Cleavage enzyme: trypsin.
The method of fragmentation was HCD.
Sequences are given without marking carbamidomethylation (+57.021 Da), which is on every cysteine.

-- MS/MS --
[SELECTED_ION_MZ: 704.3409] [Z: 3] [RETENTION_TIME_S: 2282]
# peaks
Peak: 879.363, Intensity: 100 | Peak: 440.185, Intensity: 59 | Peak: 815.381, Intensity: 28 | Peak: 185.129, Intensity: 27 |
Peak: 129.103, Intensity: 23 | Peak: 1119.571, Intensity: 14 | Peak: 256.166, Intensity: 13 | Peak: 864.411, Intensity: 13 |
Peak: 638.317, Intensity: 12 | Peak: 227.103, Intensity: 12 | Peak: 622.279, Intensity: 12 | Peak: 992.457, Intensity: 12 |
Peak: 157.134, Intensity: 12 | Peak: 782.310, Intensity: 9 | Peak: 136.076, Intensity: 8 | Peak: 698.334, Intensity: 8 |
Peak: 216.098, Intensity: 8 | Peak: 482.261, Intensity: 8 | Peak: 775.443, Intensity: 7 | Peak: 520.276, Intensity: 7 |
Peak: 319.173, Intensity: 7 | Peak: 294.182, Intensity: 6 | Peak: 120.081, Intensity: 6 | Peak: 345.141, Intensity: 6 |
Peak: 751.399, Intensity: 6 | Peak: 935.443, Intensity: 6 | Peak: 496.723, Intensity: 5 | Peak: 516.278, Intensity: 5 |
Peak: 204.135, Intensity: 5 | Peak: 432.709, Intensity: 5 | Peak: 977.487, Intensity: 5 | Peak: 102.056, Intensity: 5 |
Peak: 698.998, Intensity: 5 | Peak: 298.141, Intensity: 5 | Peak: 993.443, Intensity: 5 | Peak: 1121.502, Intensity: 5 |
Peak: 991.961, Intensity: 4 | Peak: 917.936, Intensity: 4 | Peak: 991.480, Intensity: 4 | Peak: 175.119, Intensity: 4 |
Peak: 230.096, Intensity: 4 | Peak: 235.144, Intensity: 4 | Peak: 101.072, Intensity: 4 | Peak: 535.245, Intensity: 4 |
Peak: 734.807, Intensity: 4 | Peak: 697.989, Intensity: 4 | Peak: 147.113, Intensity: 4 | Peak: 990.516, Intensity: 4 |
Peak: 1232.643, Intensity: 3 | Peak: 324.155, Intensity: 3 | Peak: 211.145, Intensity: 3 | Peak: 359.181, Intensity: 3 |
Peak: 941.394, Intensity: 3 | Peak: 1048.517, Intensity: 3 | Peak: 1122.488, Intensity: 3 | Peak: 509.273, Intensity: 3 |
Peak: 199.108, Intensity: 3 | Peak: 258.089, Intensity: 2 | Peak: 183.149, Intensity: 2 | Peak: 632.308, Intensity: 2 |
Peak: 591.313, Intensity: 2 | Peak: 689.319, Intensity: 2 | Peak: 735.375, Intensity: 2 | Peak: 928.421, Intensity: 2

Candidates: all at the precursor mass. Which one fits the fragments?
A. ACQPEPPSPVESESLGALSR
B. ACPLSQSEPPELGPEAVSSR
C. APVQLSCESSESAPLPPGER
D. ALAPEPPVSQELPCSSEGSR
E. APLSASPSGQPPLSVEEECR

D, ALAPEPPVSQELPCSSEGSR.

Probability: 0.99
Fragment matches:
imm Q	101.072
imm E	102.056
a2	157.134
y1	175.119
internal LP-CO	183.149
b2	185.129
internal PE-CO	199.108
internal LP	211.145
y4-NH3++	216.098
internal PE	227.103
internal PC-CO	230.096
b3	256.166
internal PC	258.089
internal PPV	294.182
internal APE	298.141
y3	319.173
internal PEP	324.155
internal SQE	345.141
y8++	440.185
b5	482.261
y9++	496.723
internal PPVSQ	509.273
internal PEPPV	520.276
y5	535.245
y6	622.279
internal PPVSQE	638.317
prec-H2O+++	698.334
b8	775.443
y7	782.310
y15++	815.381
y8	879.363
y17++	928.421
b10	990.516
y9	992.457
b11	1119.571
y10	1121.502
b12	1232.643